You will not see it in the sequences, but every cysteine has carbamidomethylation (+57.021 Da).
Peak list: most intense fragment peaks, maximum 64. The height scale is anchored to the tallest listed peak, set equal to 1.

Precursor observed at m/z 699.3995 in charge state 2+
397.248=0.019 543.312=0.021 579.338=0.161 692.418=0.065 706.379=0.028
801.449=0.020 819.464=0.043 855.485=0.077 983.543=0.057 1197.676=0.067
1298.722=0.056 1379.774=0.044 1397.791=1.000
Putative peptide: VTK(hib)QYLPHVAR
Confidence in the match: very likely
Also possible: nothing close
Mods: hydroxyisobutyrylation on K3
Molecular formula: C64H104N18O17
Mass error: +1.3 ppm
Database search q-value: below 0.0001
Taxon: Mus musculus
Observed mass: 1396.784 Da
Annotation: 1397.791: prec, 579.338: y5, 855.485: y7, 1197.676: y9, 692.418: y6, 983.543: y8, 1298.722: y10, 819.464: b6, 706.379: b5, 543.312: b4, 801.449: b6-H2O, 397.248: b3-H2O

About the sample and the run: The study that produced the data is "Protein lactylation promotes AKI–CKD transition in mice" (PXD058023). The analysed material came from Mus musculus. Experimental condition: material: kidney. Peptides were produced with trypsin as the protease. Spectra from timsTOF Pro. Where isotope peaks gave a fragment's charge, it was converted to its singly charged m/z.